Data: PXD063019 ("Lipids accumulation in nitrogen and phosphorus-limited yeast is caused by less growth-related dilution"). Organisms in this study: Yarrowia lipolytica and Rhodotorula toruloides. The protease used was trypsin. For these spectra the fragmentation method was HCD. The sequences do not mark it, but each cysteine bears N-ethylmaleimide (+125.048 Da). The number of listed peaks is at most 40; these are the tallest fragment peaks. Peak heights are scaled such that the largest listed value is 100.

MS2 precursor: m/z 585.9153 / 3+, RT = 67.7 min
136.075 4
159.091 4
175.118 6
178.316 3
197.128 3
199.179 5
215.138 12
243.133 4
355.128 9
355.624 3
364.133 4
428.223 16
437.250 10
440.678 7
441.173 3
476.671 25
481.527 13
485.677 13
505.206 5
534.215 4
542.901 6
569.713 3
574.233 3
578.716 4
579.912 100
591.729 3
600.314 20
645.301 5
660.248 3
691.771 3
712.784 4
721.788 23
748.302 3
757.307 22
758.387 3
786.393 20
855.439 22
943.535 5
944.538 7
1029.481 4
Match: ELAPYDQDWYYVR, carrying a calcium ion in place of two protons (+37.947 Da) at an undetermined site
Probability correct: 0.90
Peak assignments: 136.075 = imm. Y | 159.091 = imm. W | 175.118 = y1 | 215.138 = a2 | 243.133 = b2 | 437.250 = y3 | 481.527 = y10^3 | 505.206 = y11^3 | 542.901 = y12^3 | 579.912 = p-18^3 | 591.729 = y8^2 | 600.314 = y4 | 712.784 = y10-18^2 | 721.788 = y10^2 | 748.302 = y11-18^2 | 757.307 = y11^2 | 786.393 = y5 | 1029.481 = y7